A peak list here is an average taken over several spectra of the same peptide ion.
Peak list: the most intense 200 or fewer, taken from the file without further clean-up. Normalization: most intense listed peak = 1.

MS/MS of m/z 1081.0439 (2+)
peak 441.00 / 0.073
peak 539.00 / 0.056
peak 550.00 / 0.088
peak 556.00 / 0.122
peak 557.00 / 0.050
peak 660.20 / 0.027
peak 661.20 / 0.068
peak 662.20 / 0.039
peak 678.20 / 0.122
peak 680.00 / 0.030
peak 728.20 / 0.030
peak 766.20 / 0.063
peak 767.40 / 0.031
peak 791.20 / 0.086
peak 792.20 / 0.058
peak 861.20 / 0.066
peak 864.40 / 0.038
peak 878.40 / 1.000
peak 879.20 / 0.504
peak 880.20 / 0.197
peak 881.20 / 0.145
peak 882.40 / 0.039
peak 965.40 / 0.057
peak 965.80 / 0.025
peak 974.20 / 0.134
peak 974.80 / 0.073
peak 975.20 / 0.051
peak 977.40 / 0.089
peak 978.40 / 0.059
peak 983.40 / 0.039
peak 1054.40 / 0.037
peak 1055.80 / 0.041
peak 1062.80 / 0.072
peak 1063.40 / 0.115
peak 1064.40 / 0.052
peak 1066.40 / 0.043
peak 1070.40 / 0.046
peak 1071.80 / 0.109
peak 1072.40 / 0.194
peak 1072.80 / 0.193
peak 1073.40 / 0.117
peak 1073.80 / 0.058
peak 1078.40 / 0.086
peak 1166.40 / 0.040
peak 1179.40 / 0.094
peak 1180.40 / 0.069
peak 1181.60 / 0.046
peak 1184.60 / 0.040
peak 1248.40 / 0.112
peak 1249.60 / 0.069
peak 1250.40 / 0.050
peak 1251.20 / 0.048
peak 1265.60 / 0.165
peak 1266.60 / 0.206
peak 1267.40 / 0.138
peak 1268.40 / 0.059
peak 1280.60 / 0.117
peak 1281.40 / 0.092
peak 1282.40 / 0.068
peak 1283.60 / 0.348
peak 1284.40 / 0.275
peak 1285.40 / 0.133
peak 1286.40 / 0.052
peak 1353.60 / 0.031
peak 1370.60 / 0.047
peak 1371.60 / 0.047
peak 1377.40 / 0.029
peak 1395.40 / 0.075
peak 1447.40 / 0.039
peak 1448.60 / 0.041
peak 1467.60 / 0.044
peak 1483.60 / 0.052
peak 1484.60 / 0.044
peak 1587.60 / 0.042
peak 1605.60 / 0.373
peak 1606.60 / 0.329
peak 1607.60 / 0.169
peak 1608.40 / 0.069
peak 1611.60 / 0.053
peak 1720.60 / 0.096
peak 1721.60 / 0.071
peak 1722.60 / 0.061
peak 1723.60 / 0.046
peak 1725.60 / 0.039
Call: NVNLDPLDTTTVSLQMGTNK
How sure: 99%
Could also be: nothing close
Theoretical neutral mass: 2160.0732 Da | Intensity explained: 63% | Order not shown by the fragments: N1-V2, N3-L4, P6-L7, M16-K20
Peak annotations:
ion	m/z
y8	878.40
y15	1605.60
b12	1283.60
y15 iso1	1606.60
b12 iso1	1284.40
b12-17	1266.60
parent-17^2	1072.80
b12-18	1265.60
b12-17 iso1	1267.40
y18^2	974.20
b5	556.00
y6	678.20
y12	1280.60
parent-18^2	1071.80
y16	1720.60
y11	1179.40
y12 iso1	1281.40
y9	977.40
y5	550.00
y7	791.20
y10	1078.40
y13	1395.40
b4	441.00
y16 iso1	1721.60
y11 iso1	1180.40
y6-17	661.20
b7	766.20
y9 iso1	978.40
b5-17	539.00
b15	1611.60
b14	1483.60
b5 iso1	557.00
b13 iso1	1371.60
b13	1370.60
b14 iso1	1484.60
b10-17	1066.40
y15-18	1587.60
b11-18	1166.40
b16-17	1725.60
y6-17 iso1	662.20
b8-17	864.40
b13-17	1353.60
y13-18	1377.40
y6-18	660.20

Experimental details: Sample origin: Danio rerio. Ion dissociation was performed by CID. Fragment tolerance: 0.5 m/z.